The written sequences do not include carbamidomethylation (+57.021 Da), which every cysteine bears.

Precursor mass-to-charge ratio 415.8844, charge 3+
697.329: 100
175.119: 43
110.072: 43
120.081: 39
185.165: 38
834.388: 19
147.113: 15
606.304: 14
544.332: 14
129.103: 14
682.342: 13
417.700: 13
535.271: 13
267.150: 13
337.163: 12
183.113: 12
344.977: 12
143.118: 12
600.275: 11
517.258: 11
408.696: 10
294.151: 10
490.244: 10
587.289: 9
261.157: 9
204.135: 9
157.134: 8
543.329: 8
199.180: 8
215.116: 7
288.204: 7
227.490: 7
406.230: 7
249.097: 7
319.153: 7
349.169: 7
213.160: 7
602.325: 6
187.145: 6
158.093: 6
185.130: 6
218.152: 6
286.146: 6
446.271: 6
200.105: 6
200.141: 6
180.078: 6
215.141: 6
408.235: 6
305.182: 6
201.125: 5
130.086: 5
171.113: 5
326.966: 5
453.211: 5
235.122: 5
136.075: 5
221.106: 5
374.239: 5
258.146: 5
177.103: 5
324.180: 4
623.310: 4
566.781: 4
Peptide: IVAQHPFYDR (secure)
Monoisotopic mass: 1244.6302 Da
Intensity explained: 53%
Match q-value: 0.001
Order not fixed by the main ion series: A3-Q4, Y8-D9
Explained peaks:
697.329: 100 <y5>
175.119: 43 <y1>
110.072: 43 <Imm-H>
120.081: 39 <Imm-F>
185.165: 38 <a2>
834.388: 19 <y6>
147.113: 15 <unknown>
606.304: 14 <unknown>
544.332: 14 <unknown>
129.103: 14 <unknown>
682.342: 13 <unknown>
417.700: 13 <y6^2+>
535.271: 13 <unknown>
267.150: 13 <unknown>
337.163: 12 <internal-AQH>
183.113: 12 <unknown>
344.977: 12 <unknown>
143.118: 12 <internal-VA-CO>
600.275: 11 <y4>
517.258: 11 <unknown>
408.696: 10 <y6-H2O^2+>
294.151: 10 <unknown>
490.244: 10 <unknown>
587.289: 9 <unknown>
261.157: 9 <unknown>
204.135: 9 <unknown>
157.134: 8 <unknown>
543.329: 8 <unknown>
199.180: 8 <unknown>
215.116: 7 <unknown>
288.204: 7 <unknown>
227.490: 7 <unknown>
406.230: 7 <unknown>
249.097: 7 <unknown>
319.153: 7 <unknown>
349.169: 7 <y5^2+>
213.160: 7 <b2>
602.325: 6 <unknown>
187.145: 6 <unknown>
158.093: 6 <y1-NH3>
185.130: 6 <unknown>
218.152: 6 <unknown>
286.146: 6 <unknown>
446.271: 6 <unknown>
200.105: 6 <internal-AQ>
200.141: 6 <unknown>
180.078: 6 <unknown>
215.141: 6 <unknown>
408.235: 6 <unknown>
305.182: 6 <unknown>
201.125: 5 <unknown>
130.086: 5 <unknown>
171.113: 5 <internal-VA>
326.966: 5 <unknown>
453.211: 5 <y3>
235.122: 5 <internal-HP>
136.075: 5 <Imm-Y>
221.106: 5 <unknown>
374.239: 5 <unknown>
258.146: 5 <unknown>
177.103: 5 <unknown>
324.180: 4 <unknown>
623.310: 4 <unknown>
566.781: 4 <y9^2+>

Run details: Cleavage enzyme: trypsin. Mass spectrometer: Q Exactive HF. Fragmentation method: HCD.